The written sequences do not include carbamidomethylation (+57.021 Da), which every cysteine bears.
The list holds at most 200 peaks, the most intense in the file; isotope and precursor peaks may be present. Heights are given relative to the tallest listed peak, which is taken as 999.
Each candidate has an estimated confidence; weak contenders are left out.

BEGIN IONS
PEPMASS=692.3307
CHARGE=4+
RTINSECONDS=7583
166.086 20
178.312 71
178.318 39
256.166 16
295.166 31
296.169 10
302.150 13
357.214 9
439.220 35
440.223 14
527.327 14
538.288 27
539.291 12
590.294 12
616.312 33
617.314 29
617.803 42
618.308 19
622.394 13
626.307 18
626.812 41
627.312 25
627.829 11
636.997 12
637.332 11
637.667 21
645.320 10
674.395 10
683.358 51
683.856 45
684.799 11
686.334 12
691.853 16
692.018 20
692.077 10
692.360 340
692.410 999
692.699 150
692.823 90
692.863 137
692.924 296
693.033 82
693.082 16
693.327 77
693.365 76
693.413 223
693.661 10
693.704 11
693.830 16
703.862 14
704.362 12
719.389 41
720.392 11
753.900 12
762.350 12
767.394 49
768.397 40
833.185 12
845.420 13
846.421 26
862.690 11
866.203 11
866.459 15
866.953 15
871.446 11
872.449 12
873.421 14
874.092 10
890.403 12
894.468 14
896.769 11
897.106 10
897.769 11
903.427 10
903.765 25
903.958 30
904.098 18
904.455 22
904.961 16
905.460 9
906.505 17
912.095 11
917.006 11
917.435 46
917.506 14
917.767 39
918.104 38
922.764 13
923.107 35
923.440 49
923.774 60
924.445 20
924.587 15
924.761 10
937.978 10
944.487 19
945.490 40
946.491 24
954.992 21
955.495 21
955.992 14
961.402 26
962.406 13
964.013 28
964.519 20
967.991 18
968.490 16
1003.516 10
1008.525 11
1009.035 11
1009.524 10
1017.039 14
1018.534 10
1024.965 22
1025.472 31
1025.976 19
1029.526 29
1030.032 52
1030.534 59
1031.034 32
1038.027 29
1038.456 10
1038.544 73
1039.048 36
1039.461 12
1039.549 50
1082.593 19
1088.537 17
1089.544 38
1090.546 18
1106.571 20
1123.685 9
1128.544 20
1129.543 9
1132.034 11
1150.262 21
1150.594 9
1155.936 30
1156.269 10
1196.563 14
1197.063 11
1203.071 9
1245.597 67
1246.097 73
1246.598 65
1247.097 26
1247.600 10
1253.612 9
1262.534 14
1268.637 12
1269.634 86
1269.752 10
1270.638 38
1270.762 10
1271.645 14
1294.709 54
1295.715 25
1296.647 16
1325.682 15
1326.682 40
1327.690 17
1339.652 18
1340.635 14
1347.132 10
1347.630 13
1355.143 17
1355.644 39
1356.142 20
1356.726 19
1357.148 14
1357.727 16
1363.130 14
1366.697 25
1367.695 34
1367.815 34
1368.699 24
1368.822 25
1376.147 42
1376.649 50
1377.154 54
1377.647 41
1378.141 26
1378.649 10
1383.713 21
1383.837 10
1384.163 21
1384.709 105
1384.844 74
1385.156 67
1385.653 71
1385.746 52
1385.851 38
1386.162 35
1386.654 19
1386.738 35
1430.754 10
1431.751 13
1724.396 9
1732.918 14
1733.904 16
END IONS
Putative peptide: M[Oxidation]ISRTPEVTCVVVDVSQDDPEVQF
Certainty: 90%
Error: +1.8 ppm | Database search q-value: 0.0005
Matched peaks:
mz,ion
1246.097,c(22)^2 isotope
1245.597,c(22)^2
1246.598,c(22)^2 2nd isotope
719.389,c(6)
961.402,z(8)
1247.097,c(22)^2 3rd isotope
946.491,c(8)-H
166.086,y(1)
967.991,c(17)^2
968.490,c(17)^2 isotope
703.862,c(12)^2
1262.534,z(11)
962.406,z(8) isotope
704.362,c(12)^2 isotope
720.392,c(6) isotope

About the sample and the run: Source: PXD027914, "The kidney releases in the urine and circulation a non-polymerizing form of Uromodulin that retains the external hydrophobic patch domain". Organism of origin: Homo sapiens. Sample conditions: method: Orbitrap Fusion Lumos, chymotrypsin digest, EThcD. The sample was digested using chymotrypsin. MS/MS fragmentation: EThcD.